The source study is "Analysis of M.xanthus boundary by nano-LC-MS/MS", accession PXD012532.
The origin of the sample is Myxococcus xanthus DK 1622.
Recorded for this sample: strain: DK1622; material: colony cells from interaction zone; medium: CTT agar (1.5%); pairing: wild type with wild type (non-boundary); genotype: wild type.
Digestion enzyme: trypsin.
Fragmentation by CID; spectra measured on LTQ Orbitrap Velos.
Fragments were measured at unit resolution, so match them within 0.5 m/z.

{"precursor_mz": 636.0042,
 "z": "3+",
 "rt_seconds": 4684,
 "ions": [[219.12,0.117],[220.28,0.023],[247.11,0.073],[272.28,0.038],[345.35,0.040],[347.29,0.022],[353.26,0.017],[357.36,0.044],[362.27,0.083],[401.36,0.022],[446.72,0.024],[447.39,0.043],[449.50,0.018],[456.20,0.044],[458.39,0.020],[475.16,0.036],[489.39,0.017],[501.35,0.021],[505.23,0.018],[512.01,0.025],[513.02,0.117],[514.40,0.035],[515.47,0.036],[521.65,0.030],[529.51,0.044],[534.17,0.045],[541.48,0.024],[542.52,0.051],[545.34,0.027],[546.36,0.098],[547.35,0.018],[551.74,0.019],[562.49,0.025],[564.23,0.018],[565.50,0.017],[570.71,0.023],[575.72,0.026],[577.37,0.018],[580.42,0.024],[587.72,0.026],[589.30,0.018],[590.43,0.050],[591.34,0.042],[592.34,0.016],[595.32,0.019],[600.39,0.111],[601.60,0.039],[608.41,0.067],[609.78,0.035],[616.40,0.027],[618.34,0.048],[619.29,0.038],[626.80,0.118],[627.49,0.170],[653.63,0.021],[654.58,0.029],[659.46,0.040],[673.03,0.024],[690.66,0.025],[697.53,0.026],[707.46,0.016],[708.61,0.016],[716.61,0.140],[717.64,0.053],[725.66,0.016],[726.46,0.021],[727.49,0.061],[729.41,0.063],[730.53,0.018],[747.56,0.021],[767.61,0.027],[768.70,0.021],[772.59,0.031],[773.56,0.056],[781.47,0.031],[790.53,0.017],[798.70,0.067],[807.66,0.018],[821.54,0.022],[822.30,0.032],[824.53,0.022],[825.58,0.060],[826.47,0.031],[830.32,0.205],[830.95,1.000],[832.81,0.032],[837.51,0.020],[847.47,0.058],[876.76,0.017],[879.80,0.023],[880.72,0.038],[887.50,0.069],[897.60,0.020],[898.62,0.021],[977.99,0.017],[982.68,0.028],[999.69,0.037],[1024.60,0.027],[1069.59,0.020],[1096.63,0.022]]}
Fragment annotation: 345.35 y3 +TPK; 458.39 y4 +I; 600.39 y6 +AA; 729.41 y7 +E; 716.61 y13 2+; 830.32 y15 2+ +DL; 247.11 b2 +FV; 362.27 b3 +D; 475.16 b4 +L; 219.12 a2; 730.53 y7 isotope
Best candidate: FVDLSKPENFEAAITPK, probability 99%
PTMs: none
Chemical formula: C88H136N20O27
Theoretical neutral mass: 1904.9884 Da
Mass error: +1.3 ppm
Share of listed intensity explained: 18%
Species: Myxococcus xanthus
Observed mass: 1904.991 Da